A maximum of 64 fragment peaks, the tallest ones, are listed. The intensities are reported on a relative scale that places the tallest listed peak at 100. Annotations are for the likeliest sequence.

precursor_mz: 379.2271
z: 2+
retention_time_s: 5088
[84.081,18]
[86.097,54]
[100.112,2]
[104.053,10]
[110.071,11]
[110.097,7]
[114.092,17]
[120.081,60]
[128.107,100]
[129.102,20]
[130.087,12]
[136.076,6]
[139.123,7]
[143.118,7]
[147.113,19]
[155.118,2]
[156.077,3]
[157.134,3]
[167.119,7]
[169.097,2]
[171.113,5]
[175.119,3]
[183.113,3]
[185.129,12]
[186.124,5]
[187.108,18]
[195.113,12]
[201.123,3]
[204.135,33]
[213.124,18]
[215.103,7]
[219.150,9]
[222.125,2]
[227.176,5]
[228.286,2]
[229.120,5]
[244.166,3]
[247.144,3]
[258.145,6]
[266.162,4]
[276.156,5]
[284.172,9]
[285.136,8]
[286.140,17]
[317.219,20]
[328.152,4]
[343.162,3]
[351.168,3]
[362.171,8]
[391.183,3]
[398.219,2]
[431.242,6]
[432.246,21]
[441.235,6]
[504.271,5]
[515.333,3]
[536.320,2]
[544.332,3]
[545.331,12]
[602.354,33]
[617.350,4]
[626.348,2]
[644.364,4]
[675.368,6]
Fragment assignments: 147.113 -> y1, 204.135 -> y2, 317.219 -> y3, 432.246 -> y4, 545.331 -> y5, 602.354 -> y6, 213.124 -> b2, 441.235 -> b4, 129.102 -> y1-H2O, 130.087 -> y1-NH3, 186.124 -> y2-H2O, 187.108 -> y2-NH3, 195.113 -> b2-H2O, 128.107 -> a1, 185.129 -> a2, 143.118 -> GI-CO internal, 171.113 -> GI internal, 201.123 -> ID-CO internal, 229.120 -> ID internal, 286.140 -> GID internal, 84.081 -> immonium K-NH3, 86.097 -> immonium L/I
Interpretation: (+42.01)-LGIDLGK
Conf.: 85%
Modified residues: acetylation on the N-terminus; Formula: C34H60N8O11; Calculated mass: 756.4382 Da; Precursor error: +2.0 ppm; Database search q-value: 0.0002; Neutral mass: 756.440 Da; Order not shown by the fragments: none

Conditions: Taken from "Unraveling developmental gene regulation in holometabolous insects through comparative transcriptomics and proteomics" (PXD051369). The sample under study is from Bombyx mori. Sample details: material: whole animal; time: pupa, day 3 post-pupation; stage: pupa. Peptides were generated by digestion with trypsin. The instrument in this experiment was Orbitrap Exploris 480; ions were fragmented by HCD.